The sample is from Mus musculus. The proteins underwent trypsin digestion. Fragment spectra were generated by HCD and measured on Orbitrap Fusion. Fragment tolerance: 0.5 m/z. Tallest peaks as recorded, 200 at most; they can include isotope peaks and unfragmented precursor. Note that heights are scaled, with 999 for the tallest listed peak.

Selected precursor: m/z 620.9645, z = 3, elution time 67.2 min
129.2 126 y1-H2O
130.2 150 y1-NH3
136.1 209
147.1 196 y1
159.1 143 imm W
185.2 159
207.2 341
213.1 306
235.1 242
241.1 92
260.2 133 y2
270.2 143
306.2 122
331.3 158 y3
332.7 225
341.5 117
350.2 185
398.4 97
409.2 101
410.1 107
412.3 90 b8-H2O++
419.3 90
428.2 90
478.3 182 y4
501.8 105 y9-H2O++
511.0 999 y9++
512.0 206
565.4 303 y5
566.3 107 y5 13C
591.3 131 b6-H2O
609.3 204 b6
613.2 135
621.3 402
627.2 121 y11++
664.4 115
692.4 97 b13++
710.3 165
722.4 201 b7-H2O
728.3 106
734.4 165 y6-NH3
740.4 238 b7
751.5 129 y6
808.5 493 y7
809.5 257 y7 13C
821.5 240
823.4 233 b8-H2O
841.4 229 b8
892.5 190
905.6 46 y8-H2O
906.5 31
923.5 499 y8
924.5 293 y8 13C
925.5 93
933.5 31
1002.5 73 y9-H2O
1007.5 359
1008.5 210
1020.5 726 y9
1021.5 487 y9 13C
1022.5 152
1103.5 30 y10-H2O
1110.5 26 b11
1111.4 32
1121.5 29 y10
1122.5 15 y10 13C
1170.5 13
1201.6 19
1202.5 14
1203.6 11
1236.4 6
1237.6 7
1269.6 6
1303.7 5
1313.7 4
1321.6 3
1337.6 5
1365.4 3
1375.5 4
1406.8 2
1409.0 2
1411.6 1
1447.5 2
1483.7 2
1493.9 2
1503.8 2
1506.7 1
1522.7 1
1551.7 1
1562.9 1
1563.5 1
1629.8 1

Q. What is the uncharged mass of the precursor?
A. A neutral mass of 1859.872 Da follows from (m/z − 1.00728) × 3.

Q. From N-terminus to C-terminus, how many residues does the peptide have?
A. 17 residues long.

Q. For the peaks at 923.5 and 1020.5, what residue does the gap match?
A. The residue mass of proline (P) is 97.1, which matches the gap of 97.0.

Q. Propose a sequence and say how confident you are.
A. LPHCASMTPDGWSFALK
Posterior probability: 99%
Competing matches: none

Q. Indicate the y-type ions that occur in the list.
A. y1, y2, y3, y4, y5, y6, y7, y8, y9, y10 and y11.